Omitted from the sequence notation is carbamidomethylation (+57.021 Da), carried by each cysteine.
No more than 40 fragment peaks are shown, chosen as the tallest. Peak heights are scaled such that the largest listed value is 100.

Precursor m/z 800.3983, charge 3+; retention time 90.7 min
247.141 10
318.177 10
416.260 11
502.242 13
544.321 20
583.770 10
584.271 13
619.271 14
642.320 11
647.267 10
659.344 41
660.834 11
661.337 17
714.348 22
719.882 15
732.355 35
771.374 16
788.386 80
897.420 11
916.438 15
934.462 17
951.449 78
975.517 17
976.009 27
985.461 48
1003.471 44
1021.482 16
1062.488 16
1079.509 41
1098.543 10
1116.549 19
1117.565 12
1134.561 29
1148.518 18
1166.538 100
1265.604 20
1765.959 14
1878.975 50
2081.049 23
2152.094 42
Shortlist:
  AATIM[+15.9949]DITTSLVSQYEDQLQR (0.99)
Intensity explained: 65%
Bonds covered: 12 of 20
Peak labels:
247.141 10 ?
318.177 10 ?
416.260 11 y3
502.242 13 ?
544.321 20 y4
583.770 10 y9^2
584.271 13 y9^2 isotope
619.271 14 b6
642.320 11 y5-NH3
647.267 10 ?
659.344 41 y5
660.834 11 ?
661.337 17 ?
714.348 22 b7-H2O
719.882 15 ?
732.355 35 b7
771.374 16 ?
788.386 80 y6
897.420 11 ?
916.438 15 b9-H2O
934.462 17 b9
951.449 78 y7
975.517 17 ?
976.009 27 ?
985.461 48 ?
1003.471 44 b10-H2O
1021.482 16 b10
1062.488 16 y8-NH3
1079.509 41 y8
1098.543 10 ?
1116.549 19 b11-H2O
1117.565 12 ?
1134.561 29 b11
1148.518 18 y9-H2O
1166.538 100 y9
1265.604 20 y10
1765.959 14 ?
1878.975 50 ?
2081.049 23 ?
2152.094 42 ?

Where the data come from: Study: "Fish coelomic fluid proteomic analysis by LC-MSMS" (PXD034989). The digest was prepared with trypsin. The measurements were made on timsTOF Pro.